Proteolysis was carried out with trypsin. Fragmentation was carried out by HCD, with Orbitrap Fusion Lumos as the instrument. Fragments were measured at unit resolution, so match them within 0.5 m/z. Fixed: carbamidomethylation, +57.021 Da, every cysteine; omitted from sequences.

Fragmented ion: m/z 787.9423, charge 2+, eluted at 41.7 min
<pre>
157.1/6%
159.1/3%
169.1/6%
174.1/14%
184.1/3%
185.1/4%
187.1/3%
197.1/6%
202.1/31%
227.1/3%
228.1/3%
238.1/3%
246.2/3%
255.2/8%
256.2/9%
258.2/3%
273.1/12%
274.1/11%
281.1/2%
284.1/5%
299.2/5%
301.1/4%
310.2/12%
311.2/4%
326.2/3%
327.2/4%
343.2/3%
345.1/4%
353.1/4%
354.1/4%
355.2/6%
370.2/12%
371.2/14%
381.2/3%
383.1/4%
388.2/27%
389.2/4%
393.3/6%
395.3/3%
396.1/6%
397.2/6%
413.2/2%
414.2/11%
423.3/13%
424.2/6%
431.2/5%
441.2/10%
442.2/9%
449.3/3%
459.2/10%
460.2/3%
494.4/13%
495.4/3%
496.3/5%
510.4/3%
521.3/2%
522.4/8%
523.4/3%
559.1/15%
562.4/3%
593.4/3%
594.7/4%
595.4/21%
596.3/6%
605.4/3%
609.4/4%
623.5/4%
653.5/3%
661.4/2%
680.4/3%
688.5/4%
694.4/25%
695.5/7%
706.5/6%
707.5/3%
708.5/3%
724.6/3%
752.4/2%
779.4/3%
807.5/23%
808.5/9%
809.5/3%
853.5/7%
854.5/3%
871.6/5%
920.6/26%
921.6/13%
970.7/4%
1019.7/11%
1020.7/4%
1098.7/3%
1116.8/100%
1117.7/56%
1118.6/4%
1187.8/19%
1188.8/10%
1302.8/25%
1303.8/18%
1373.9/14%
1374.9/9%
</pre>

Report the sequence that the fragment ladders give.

The neutral mass calculated from the precursor m/z 787.9423 and charge 2+ is 1573.870 Da.

y ladder, read from the C-terminal end, beginning with water plus a proton (19.018):
y2 246.2: +227.2 = a gap that fits A + R, or K/Q + V, or L/I + N (order open)
y3 393.3: +147.1 = F
y4 494.4: +101.1 = T
y5 595.4: +101.0 = T
y6 694.4: +99.0 = V
y7 807.5: +113.1 = L/I
y8 920.6: +113.1 = L/I
y9 1019.7: +99.1 = V
y10 1116.8: +97.1 = P
y11 1187.8: +71.0 = A
y12 1302.8: +115.0 = D
y13 1373.9: +71.1 = A
From: last y ion; to: whole peptide (MH+); difference: 201.0 = a gap that fits N + S (order open)

b series, N-terminal residue first, counted from a proton (1.007):
b2 202.1: +201.1 = a gap that fits N + S (order open)
b3 273.1: +71.0 = A
b4 388.2: +115.1 = D
b5 459.2: +71.0 = A

The steps fix [201.1 Da]ADAPVLLVTTF[227.2 Da], where a mass stands for residues that they leave open. Leu and Ile weigh the same, so both are written L.

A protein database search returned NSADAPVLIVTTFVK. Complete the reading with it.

NS accounts for the 201.1 gap (calc. 201.075).
VK accounts for the 227.2 gap (calc. 227.163).
The peptide's calculated mass is 1573.872 Da.

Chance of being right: 0.99
Peak assignments:
246.2 → y2 +VK
393.3 → y3 +F
494.4 → y4 +T
595.4 → y5 +T
694.4 → y6 +V
807.5 → y7 +I
920.6 → y8 +L
1019.7 → y9 +V
510.4 → y9^2+
1116.8 → y10 +P
559.1 → y10^2+
1187.8 → y11 +A
1302.8 → y12 +D
1373.9 → y13 +A
202.1 → b2 +NS
273.1 → b3 +A
388.2 → b4 +D
459.2 → b5 +A
1098.7 → y10-H2O
184.1 → b2-H2O
185.1 → b2-NH3
255.2 → b3-H2O
256.2 → b3-NH3
370.2 → b4-H2O
371.2 → b4-NH3
441.2 → b5-H2O
174.1 → a2
431.2 → a5
853.5 → a9
389.2 → b4 isotope
460.2 → b5 isotope
495.4 → y4 isotope
596.3 → y5 isotope
695.5 → y6 isotope
808.5 → y7 isotope
921.6 → y8 isotope
1020.7 → y9 isotope
1117.7 → y10 isotope
1188.8 → y11 isotope
1303.8 → y12 isotope
1374.9 → y13 isotope